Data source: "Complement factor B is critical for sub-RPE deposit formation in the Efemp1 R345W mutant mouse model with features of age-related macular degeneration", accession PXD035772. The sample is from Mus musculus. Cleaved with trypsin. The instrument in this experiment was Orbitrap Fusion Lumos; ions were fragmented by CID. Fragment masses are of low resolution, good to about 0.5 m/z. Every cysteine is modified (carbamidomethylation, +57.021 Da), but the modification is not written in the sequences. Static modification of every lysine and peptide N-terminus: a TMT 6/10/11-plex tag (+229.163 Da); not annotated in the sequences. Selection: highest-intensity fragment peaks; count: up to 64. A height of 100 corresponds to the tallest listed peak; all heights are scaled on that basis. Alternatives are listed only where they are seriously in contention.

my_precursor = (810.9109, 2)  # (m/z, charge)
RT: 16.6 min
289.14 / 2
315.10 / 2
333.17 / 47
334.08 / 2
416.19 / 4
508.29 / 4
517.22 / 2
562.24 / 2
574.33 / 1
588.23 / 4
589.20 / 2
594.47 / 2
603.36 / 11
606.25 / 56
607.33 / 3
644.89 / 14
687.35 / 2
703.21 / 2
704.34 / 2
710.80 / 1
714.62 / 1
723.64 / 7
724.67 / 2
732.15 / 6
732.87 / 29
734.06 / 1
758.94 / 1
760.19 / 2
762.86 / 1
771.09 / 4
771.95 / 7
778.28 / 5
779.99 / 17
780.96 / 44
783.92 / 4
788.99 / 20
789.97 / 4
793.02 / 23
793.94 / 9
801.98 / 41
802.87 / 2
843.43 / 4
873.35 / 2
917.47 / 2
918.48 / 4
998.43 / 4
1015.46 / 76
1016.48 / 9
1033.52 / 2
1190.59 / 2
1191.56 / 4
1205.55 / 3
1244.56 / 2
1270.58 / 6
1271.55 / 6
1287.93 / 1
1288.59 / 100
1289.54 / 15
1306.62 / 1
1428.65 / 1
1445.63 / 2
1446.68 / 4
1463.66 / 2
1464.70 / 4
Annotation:
y3: 333.17
y6: 606.25
y8: 778.28
y12: 1205.55
y12(2+): 603.36
b2: 416.19
b3: 517.22
b5: 687.35
b6: 843.43
b8: 1015.46
b8(2+): 508.29
b11: 1288.59
b11(2+): 644.89
b13: 1446.68
y6-H2O: 588.23
y7-H2O: 703.21
b8-NH3: 998.43
b11-H2O: 1270.58
b13-H2O: 1428.65
precursor-H2O(2+): 801.98
y6+i: 607.33
b8+i: 1016.48
b11+i: 1289.54
Possible identities:
* GETGLRGDTGN[Deamidated]TGR [0.99]
PTMs: deamidation on N11 | Elemental formula: C61[13C]4H110N21[15N]O26 | Error: +0.4 ppm | Bonds covered: 7 of 13 | Species: Mus musculus | Observed mass: 1619.807 Da | Order not fixed by the main ion series: G1-E2, G4-L5, G7-D8, T9-N11, T12-G13